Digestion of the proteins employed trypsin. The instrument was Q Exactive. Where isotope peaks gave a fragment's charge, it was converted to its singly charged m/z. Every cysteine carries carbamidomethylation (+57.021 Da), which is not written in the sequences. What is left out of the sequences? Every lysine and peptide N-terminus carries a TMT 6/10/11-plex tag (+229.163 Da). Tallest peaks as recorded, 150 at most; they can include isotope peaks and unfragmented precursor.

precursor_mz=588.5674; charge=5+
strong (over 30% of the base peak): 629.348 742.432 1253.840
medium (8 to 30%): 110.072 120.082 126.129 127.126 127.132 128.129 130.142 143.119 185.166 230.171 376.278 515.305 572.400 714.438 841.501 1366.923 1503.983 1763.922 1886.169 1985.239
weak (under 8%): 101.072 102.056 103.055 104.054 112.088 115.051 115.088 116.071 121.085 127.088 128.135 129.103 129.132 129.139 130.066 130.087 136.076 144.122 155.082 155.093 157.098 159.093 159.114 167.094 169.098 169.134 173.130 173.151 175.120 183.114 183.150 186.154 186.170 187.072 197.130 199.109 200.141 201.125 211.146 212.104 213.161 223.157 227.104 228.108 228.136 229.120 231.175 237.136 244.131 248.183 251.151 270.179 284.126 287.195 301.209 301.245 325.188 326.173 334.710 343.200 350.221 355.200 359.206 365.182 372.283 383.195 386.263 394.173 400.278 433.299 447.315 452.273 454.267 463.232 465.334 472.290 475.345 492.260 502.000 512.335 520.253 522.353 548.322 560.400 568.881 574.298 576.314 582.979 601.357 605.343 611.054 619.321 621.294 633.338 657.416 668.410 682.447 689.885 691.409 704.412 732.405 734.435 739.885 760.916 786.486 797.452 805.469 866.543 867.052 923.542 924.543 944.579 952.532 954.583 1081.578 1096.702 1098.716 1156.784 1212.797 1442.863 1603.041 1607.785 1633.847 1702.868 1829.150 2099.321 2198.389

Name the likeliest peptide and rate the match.
GLDNIVIVGPEVHLPLNKPVK
Confidence: 0.99

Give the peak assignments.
[(1253.840, "y(7)"), (629.348, "b(4)"), (742.432, "b(5)"), (1366.923, "y(8)"), (127.126, "reporter"), (126.129, "reporter"), (1886.169, "y(13)"), (127.132, "reporter"), (515.305, "b(3)"), (841.501, "b(6)"), (1503.983, "y(9)"), (376.278, "y(1)"), (230.171, "whole tag"), (130.142, "reporter"), (572.400, "y(3)"), (128.129, "reporter"), (1985.239, "y(14)"), (185.166, "IV-CO internal"), (110.072, "Imm-H"), (714.438, "a(5)"), (251.151, "HL internal"), (284.126, "GPE internal"), (1829.150, "y(12)"), (223.157, "HL-CO internal"), (522.353, "y(5)^2"), (129.132, "reporter"), (213.161, "IV internal"), (128.135, "reporter"), (102.056, "Imm-E"), (227.104, "PE internal"), (1156.784, "y(6)"), (682.447, "PLNK internal"), (1603.041, "y(10)"), (287.195, "b(1)"), (326.173, "PEV internal"), (155.082, "GP internal"), (129.103, "VG-CO internal"), (237.136, "VH internal"), (129.139, "reporter"), (601.357, "a(4)"), (325.188, "PLN internal"), (400.278, "b(2)"), (127.088, "GP-CO internal"), (350.221, "VHL internal"), (475.345, "y(2)"), (383.195, "VGPE internal"), (197.130, "PV internal"), (465.334, "y(4)^2"), (169.134, "PV-CO internal"), (183.150, "LP-CO internal"), (231.175, "whole tag+i"), (372.283, "a(2)"), (229.120, "LD internal"), (576.314, "PEVHL internal"), (199.109, "PE-CO internal"), (463.232, "PEVH internal"), (502.000, "y(9)^3"), (386.263, "y(6)^3"), (954.583, "b(7)"), (867.052, "y(11)^2+i"), (211.146, "LP internal"), (201.125, "LD-CO internal"), (186.170, "IV-CO internal+i"), (228.136, "NI internal"), (866.543, "y(11)^2"), (157.098, "VG internal"), (200.141, "NI-CO internal"), (228.108, "PE internal+i")]

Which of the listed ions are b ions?
b1, b2, b3, b4, b5, b6 and b7.

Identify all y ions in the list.
y1, y2, y3, y4, y5, y6, y7, y8, y9, y10, y11, y12, y13 and y14.